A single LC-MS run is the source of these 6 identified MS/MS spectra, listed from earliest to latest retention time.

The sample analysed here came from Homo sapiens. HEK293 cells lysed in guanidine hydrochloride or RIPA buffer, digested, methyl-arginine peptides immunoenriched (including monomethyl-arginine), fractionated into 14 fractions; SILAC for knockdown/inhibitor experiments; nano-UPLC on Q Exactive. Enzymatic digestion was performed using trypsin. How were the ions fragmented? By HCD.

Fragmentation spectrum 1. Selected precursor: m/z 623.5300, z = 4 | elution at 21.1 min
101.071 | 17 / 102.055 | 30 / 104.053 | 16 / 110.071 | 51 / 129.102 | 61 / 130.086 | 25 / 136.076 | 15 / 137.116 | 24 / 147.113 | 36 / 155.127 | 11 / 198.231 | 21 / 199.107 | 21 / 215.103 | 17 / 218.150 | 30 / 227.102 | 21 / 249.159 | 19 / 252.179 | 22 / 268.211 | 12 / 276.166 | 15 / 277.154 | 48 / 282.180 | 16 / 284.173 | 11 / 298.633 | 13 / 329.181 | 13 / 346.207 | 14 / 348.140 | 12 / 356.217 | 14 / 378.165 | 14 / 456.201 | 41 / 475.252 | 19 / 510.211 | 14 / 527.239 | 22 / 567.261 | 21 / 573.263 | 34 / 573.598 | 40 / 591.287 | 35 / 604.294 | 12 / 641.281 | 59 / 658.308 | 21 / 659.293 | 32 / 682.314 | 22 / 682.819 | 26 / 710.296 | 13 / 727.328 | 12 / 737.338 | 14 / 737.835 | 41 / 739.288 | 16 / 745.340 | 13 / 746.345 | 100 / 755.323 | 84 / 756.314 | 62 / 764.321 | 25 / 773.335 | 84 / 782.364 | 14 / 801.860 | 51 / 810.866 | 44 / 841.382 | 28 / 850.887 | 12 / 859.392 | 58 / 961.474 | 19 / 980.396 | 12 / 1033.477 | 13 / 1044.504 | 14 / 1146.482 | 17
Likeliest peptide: EGMRANNPEQNRLSEC(cam)EEQAK isolated at M+1
Confidence: good
Other possibilities: none in contention
Fragment ions: 101.07 Imm-Q, 102.06 a1, 104.05 Imm-M, 129.10 y1-H2O, 130.09 y1-NH3, 147.11 y1, 199.11 internal-PE-CO, 218.15 y2, 227.10 internal-PE, 329.18 y3-NH3, 346.21 y3, 378.17 b7-H2O 2+, 456.20 b4-H2O, 475.25 y4, 527.24 b5-H2O, 573.26 y14 3+, 573.60 y14 3+ iso1, 604.29 y5, 641.28 b6-H2O, 659.29 b6, 682.31 y11 2+, 682.82 y11 2+ iso1, 737.34 y12-H2O 2+, 737.84 y12-NH3 2+, 745.34 a7, 746.35 y12 2+, 755.32 b7-H2O, 756.31 b7-NH3, 764.32 y6, 773.34 b7, 801.86 y13-H2O 2+, 810.87 y13 2+, 850.89 y14-NH3 2+, 859.39 y14 2+, 980.40 y8

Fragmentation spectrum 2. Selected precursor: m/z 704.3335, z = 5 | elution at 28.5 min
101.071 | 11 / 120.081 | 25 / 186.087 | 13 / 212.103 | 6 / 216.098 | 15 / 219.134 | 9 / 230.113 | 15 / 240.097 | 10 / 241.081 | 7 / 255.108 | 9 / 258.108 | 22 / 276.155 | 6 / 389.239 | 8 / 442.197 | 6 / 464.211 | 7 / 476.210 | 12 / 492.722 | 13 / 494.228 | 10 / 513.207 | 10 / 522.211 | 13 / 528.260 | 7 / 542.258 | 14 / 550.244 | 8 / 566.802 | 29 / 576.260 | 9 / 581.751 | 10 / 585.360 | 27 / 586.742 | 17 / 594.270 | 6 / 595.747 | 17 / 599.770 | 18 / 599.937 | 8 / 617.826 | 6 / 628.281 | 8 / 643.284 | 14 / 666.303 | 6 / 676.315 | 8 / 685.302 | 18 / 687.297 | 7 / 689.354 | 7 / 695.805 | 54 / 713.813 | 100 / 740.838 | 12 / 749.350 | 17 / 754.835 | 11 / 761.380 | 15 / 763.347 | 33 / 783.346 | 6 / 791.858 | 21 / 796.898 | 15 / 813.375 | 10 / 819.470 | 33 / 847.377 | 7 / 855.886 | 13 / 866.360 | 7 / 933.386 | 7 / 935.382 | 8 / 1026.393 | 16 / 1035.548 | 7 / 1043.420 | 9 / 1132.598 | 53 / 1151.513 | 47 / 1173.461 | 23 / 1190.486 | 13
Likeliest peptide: NRGSGFGHNGVDGNGVGQSQAGSGSTPSEPHPVLEK
Confidence: firm
Other possibilities: none in contention
Fragment ions: 101.07 Imm-Q, 120.08 Imm-F, 186.09 internal-GQ, 216.10 internal-QS, 276.16 y2, 389.24 y3, 464.21 b9 2+, 476.21 b15 3+, 492.72 b10 2+, 542.26 b11 2+, 566.80 y10 2+, 585.36 y5, 599.77 b12 2+, 599.94 b19 3+, 628.28 b13 2+, 666.30 b21 3+, 676.32 b7, 685.30 b14 2+, 689.35 y13 2+, 713.81 b15 2+, 754.84 b16-NH3 2+, 761.38 y15 2+, 763.35 b16 2+, 783.35 b17-NH3 2+, 791.86 b17 2+, 796.90 y16 2+, 813.38 b8, 819.47 y7, 847.38 b18-NH3 2+, 855.89 b18 2+, 1035.55 y9, 1132.60 y10

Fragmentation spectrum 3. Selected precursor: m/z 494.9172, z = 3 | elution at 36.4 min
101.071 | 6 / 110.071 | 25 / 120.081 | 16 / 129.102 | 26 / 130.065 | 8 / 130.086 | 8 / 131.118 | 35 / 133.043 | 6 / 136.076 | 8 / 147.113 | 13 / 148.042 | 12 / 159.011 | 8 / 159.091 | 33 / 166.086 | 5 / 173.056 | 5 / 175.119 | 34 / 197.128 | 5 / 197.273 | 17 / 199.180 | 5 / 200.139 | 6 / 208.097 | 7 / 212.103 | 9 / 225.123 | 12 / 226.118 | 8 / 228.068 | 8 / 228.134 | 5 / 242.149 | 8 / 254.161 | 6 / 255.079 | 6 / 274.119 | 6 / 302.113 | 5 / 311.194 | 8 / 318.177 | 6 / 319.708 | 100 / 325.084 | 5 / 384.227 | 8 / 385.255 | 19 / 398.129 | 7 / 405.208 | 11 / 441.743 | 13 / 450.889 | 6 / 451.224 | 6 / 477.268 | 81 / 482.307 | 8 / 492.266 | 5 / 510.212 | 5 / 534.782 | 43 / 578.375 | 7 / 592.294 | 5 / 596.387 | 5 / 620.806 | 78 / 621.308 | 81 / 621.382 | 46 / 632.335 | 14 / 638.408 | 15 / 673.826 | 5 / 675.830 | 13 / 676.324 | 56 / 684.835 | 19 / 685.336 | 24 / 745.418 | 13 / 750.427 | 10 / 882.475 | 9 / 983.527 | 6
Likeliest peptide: IQGDDWEPRPLR isolated at M+1
Confidence: good
Other possibilities: none in contention
Fragment ions: 101.07 Imm-Q, 159.09 Imm-W, 173.06 internal-GD, 175.12 y1, 225.12 b2-NH3, 242.15 b2, 254.16 internal-PR, 274.12 internal-DW-CO, 302.11 internal-DW, 311.19 y5-NH3 2+, 319.71 y5 2+, 384.23 y6 2+, 385.26 y3, 477.27 y7 2+, 534.78 y8 2+, 592.29 y9 2+, 620.81 y10 2+, 621.31 y10 2+ iso1, 621.38 y5-NH3, 638.41 y5, 675.83 y11-H2O 2+, 676.32 y11-NH3 2+, 684.84 y11 2+, 685.34 y11 2+ iso1, 750.43 y6-NH3

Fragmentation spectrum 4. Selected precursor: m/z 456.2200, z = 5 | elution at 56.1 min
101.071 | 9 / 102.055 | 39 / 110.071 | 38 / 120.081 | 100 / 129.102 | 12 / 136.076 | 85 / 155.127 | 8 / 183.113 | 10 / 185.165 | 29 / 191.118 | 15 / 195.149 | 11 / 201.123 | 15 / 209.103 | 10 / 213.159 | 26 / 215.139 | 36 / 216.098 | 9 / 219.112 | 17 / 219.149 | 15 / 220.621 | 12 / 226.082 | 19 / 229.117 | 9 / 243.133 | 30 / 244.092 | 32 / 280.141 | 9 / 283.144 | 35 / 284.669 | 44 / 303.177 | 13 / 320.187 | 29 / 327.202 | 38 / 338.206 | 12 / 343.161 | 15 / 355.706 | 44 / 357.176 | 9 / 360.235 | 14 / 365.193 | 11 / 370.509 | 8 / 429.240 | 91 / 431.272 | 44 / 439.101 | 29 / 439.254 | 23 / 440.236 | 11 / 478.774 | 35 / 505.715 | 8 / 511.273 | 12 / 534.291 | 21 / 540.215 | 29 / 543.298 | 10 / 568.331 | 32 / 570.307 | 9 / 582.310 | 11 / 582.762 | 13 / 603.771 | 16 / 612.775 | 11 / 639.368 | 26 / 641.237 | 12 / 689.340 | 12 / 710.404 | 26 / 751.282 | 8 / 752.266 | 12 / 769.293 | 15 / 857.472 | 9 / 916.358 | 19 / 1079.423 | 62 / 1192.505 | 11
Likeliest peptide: YFQHLC(cam)DDLEVFAAHAGRK
Confidence: good
Other possibilities: none in contention
Fragment ions: 101.07 Imm-Q, 102.06 Imm-E, 110.07 Imm-H, 120.08 Imm-F, 129.10 y1-H2O, 136.08 Imm-Y, 191.12 internal-FA-CO, 201.12 internal-DL-CO, 209.10 internal-AH, 215.14 internal-LE-CO, 219.11 internal-FA, 229.12 internal-DL, 243.13 internal-LE, 280.14 internal-AAH, 283.14 a2, 284.67 y5 2+, 320.19 y6 2+, 355.71 y7 2+, 360.24 y3, 429.24 y8 2+, 431.27 y4, 478.77 y9 2+, 534.29 y10-H2O 2+, 540.22 b8 2+, 543.30 y10 2+, 568.33 y5, 639.37 y6, 689.34 b5, 710.40 y7, 857.47 y8, 1079.42 b8, 1192.51 b9

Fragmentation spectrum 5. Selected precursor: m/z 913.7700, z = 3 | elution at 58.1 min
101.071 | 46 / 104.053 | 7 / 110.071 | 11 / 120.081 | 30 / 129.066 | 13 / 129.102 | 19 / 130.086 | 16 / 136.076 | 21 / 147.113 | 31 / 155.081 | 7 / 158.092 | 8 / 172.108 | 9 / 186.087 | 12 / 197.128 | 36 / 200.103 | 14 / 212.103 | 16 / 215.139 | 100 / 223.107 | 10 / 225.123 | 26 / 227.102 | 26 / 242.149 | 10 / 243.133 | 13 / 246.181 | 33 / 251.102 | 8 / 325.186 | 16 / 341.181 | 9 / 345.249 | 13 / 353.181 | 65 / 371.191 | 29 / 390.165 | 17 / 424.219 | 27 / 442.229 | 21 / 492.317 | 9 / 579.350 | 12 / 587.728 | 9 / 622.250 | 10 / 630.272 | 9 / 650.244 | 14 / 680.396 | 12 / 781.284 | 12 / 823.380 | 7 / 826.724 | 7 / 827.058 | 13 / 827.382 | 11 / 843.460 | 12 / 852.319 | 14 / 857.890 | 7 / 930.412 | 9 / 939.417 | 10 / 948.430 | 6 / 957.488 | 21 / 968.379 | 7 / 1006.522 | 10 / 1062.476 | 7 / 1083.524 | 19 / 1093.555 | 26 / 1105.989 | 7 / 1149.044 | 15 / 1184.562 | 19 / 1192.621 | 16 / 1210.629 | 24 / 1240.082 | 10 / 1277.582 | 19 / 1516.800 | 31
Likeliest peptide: EIQAMSQC(cam)HHPNIVSYYTSFVVK isolated at M+1
Confidence: good
Other possibilities: none in contention
Fragment ions: 101.07 Imm-Q, 104.05 Imm-M, 110.07 Imm-H, 120.08 Imm-F, 129.10 y1-H2O, 130.09 y1-NH3, 136.08 Imm-Y, 147.11 y1, 172.11 internal-QA-CO, 200.10 internal-QA, 212.10 internal-PN, 215.14 a2, 223.11 internal-SY-CO, 225.12 b2-H2O, 242.15 internal-IQ, 243.13 b2, 246.18 y2, 251.10 internal-SY, 325.19 internal-PNI, 345.25 y3, 353.18 b3-H2O, 371.19 b3, 424.22 b4-H2O, 442.23 b4, 492.32 y4, 579.35 y5, 680.40 y6, 823.38 b14 2+, 843.46 y7, 857.89 b15-H2O 2+, 939.42 b16-H2O 2+, 948.43 b16 2+, 1006.52 y8, 1083.52 y18 2+, 1093.56 y9, 1149.04 y19 2+, 1184.56 y20 2+, 1192.62 y10, 1240.08 y21-NH3 2+, 1516.80 y13

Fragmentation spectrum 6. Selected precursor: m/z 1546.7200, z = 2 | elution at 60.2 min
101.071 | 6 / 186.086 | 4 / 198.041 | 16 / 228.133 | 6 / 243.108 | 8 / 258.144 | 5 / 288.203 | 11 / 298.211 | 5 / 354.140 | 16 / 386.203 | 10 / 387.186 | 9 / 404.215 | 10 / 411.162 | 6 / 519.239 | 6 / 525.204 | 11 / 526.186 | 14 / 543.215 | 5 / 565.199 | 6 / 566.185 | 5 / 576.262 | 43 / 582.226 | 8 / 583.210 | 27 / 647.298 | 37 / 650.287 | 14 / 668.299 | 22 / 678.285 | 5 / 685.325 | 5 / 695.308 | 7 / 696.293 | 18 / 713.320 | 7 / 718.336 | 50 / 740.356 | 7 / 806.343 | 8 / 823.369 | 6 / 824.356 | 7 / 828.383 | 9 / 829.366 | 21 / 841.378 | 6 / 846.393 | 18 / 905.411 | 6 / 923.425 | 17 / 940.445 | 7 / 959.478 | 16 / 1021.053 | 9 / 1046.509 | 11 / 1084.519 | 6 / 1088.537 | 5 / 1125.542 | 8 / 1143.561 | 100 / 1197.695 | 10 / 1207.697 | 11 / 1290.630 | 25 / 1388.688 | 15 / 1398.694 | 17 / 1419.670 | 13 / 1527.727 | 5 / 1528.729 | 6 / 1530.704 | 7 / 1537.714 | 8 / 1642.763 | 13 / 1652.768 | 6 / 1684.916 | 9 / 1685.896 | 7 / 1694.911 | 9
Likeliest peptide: QGGQGDGIQVNSQFQQEFPSLQAAGDQEK isolated at M+1
Confidence: good
Other possibilities: none in contention
Fragment ions: 101.07 a1, 186.09 b2, 228.13 internal-QV, 243.11 b3, 258.14 y2-H2O, 354.14 b4-NH3, 386.20 y3-H2O, 387.19 y3-NH3, 404.22 y3, 411.16 b5-NH3, 519.24 y4, 525.20 b6-H2O, 526.19 b6-NH3, 543.22 b6, 576.26 y5, 582.23 b7-H2O, 583.21 b7-NH3, 647.30 y6, 685.33 a8, 695.31 b8-H2O, 696.29 b8-NH3, 713.32 b8, 718.34 y7, 823.37 b9-H2O, 824.36 b9-NH3, 828.38 y8-H2O, 829.37 y8-NH3, 841.38 b9, 846.39 y8, 923.43 b10-NH3, 940.45 b10, 959.48 y9, 1046.51 y10, 1125.54 y11-H2O, 1143.56 y11, 1290.63 y12, 1419.67 y13, 1530.70 y14-NH3, 1537.71 precursor-NH3 2+